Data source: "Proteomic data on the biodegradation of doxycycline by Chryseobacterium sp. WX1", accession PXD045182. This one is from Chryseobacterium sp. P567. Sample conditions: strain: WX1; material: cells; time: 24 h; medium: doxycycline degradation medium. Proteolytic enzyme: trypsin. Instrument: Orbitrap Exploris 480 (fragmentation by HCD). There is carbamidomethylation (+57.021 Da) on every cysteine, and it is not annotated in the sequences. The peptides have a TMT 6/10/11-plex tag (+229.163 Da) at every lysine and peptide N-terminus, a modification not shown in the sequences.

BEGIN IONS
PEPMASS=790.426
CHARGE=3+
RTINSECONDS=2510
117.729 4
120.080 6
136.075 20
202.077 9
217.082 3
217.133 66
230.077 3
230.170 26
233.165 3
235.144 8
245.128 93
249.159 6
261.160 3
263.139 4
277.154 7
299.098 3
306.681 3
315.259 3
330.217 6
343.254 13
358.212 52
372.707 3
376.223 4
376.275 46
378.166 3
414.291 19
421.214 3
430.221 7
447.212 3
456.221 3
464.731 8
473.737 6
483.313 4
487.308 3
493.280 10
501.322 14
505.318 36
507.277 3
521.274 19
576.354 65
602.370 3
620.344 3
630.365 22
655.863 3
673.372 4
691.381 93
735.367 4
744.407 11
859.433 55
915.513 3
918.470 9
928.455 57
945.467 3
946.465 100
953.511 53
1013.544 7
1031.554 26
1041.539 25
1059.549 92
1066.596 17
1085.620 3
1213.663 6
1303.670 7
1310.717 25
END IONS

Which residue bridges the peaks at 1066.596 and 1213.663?
For a gap of 147.067, the match is phenylalanine (F), with residue mass 147.068.

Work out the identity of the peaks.
* 376.275 = y1 +K
* 505.318 = y2 +E
* 576.354 = y3 +A
* 691.381 = y4 +D
* 953.511 = y6 +YV
* 1066.596 = y7 +L
* 1213.663 = y8 +F
* 1310.717 = y9 +P
* 655.863 = y9 2+
* 343.254 = b1 +L
* 414.291 = b2 +A
* 501.322 = b3 +S
* 630.365 = b4 +E
* 744.407 = b5 +N
* 859.433 = b6 +D
* 946.465 = b7 +S
* 1059.549 = b8 +I
* 1303.670 = b10 +PF
* 487.308 = y2-H2O
* 673.372 = y4-H2O
* 483.313 = b3-H2O
* 928.455 = b7-H2O
* 1041.539 = b8-H2O
* 315.259 = a1
* 602.370 = a4
* 918.470 = a7
* 1031.554 = a8
* 217.082 = SE internal
* 217.133 = PF-CO internal
* 230.077 = ND internal
* 233.165 = FL-CO internal
* 235.144 = YV-CO internal
* 245.128 = PF internal
* 249.159 = LY-CO internal
* 261.160 = FL internal
* 263.139 = YV internal
* 277.154 = LY internal
* 358.212 = IPF internal
* 376.223 = LYV internal
* 378.166 = YVD internal
* 521.274 = PFLY internal
* 620.344 = PFLYV internal
* 735.367 = PFLYVD internal
* 120.080 = F immonium
* 136.075 = Y immonium
* 230.170 = cleaved tag

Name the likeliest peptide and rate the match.
LASENDSIPFLYVDAEK
ID confidence: 99%
Close rivals: none

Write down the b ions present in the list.
b1, b2, b3, b4, b5, b6, b7, b8 and b10.

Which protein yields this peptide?
Thioredoxin (EU348_21305, A0A411DT56, Chryseobacterium indologenes), residues 42 to 58.

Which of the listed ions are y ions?
y1, y2, y3, y4, y6, y7, y8 and y9.